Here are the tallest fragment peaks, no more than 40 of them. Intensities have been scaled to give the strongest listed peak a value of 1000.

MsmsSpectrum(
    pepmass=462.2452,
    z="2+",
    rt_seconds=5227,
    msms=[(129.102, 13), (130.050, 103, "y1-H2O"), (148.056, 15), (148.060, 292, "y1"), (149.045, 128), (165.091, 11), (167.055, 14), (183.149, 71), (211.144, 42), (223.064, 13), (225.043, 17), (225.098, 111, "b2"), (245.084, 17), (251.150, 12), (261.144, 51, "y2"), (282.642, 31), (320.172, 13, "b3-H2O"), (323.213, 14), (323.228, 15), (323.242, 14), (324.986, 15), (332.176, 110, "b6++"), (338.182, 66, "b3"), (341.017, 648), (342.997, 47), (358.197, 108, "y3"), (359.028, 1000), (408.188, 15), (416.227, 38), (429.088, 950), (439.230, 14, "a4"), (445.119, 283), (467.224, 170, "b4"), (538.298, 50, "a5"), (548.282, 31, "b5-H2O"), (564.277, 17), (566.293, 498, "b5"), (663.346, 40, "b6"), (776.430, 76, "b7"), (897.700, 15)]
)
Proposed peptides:
- SHLEVPLE, probability 0.99
Modified residues: none; Molecular formula: C41H66N10O14; Explained intensity: 33%; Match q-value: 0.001; Species: Homo sapiens; Order taken from the database: S1-H2

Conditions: The specimen is from Homo sapiens. Method development for quantitative O-glycoproteomics using data-independent acquisition with a spectral library of core1 O-glycopeptides built from cell lines and human serum. Serum digested with trypsin after RapiGest, reduction and alkylation; C18 cleanup; neuraminidase desialylation; Jacalin lectin weak affinity chromatography for T/Tn glycopeptides; high-pH fractionation; Orbitrap Fusion HCD DDA. Recorded for this sample: material: serum; depletion: top 12 abundant proteins depleted; extract: Jacalin lectin enrichment (T/Tn glycopeptides), high-pH fractionated. For digestion, trypsin was used. Tandem mass spectra were obtained on Orbitrap Fusion by means of HCD fragmentation.